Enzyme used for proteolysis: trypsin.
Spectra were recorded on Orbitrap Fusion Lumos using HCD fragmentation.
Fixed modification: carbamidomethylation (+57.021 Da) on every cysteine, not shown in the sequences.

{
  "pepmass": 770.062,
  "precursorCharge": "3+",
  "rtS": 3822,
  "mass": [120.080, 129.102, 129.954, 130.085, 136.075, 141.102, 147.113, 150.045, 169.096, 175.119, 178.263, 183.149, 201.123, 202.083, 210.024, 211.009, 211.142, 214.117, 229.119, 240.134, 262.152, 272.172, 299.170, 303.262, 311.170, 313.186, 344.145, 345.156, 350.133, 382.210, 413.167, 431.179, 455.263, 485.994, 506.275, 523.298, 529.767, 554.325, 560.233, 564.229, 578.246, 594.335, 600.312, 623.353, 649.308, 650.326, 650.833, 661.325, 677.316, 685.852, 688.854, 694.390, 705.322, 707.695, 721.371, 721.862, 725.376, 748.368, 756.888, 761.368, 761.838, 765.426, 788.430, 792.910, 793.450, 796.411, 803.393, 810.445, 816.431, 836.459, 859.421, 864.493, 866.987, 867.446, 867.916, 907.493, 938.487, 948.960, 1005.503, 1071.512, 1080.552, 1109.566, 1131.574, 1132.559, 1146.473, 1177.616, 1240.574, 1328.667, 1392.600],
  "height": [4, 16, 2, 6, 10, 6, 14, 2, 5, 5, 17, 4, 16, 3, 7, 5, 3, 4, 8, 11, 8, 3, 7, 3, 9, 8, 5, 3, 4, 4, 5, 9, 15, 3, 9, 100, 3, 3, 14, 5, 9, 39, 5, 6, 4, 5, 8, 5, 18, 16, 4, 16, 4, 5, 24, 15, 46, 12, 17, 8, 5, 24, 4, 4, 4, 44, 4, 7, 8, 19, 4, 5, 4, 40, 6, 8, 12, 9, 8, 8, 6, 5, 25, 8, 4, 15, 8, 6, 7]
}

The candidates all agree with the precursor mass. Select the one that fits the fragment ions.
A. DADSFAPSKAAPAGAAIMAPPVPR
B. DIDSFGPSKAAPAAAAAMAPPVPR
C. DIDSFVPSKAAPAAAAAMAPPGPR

C, peptide DIDSFVPSKAAPAAAAAMAPPGPR. Number of matched b and y ions: 2 for A, 7 for B and 22 for C.

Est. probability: 0.99
Identified fragments: Imm-F at 120.080; int AP-CO at 141.102; int AP at 169.096; y1 at 175.119; a2 at 201.123; int AAA at 214.117; b2 at 229.119; int AAP at 240.134; y5++ at 262.152; y2 at 272.172; int AAPA at 311.170; int PSK at 313.186; b3 at 344.145; int DSF at 350.133; int PAAAA at 382.210; b4-H2O at 413.167; b4 at 431.179; int PSKAA at 455.263; y5-NH3 at 506.275; y5 at 523.298; b5-H2O at 560.233; b5 at 578.246; y6 at 594.335; b13++ at 650.326; b6 at 677.316; b14++ at 685.852; b15++ at 721.371; y7 at 725.376; b16-NH3++ at 748.368; b16++ at 756.888; y8 at 796.411; y18++ at 816.431; y9 at 867.446; y10 at 938.487; y12 at 1080.552; b11 at 1131.574; y13 at 1177.616